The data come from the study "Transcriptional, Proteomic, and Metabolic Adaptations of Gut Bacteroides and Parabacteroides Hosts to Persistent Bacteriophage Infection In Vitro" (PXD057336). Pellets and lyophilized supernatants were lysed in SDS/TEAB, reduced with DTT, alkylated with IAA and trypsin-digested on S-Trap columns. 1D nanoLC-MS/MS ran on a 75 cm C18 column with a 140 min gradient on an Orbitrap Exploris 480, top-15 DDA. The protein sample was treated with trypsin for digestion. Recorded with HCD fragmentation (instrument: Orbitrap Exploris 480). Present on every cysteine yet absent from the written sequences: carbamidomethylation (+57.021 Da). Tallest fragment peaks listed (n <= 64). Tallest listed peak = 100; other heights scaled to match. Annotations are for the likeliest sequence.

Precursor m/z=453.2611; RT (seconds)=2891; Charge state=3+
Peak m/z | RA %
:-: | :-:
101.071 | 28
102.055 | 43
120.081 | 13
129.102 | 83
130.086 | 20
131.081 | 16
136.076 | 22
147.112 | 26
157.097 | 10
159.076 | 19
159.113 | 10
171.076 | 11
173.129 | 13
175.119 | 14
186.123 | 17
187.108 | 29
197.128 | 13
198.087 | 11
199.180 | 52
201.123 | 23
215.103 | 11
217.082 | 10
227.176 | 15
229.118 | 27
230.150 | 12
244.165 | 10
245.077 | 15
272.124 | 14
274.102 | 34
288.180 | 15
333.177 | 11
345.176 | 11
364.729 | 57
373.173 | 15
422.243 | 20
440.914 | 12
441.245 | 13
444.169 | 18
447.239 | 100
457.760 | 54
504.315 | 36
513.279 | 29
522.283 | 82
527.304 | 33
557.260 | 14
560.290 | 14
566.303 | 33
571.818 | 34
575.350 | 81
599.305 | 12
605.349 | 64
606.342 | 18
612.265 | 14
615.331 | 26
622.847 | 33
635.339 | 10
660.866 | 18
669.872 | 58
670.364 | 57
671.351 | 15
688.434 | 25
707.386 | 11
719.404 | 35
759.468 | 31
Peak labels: 129.10 y1-H2O, 575.35 y6, 199.18 a2, 102.06 E immonium, 504.32 y5, 622.85 y12^2+, 566.30 y11^2+, 759.47 y8, 101.07 Q immonium, 147.11 y1, 688.43 y7, 130.09 y1-NH3, 606.34 b12^2+, 444.17 DEQA internal, 288.18 y6^2+, 227.18 b2, 599.31 b5
Shortlist:
* ILDEQAIAGATKK	0.99
PTMs: none
Chemical formula: C59H104N16O20
Calculated mass: 1356.7613 Da
Error: +0.1 ppm
Explained intensity: 33%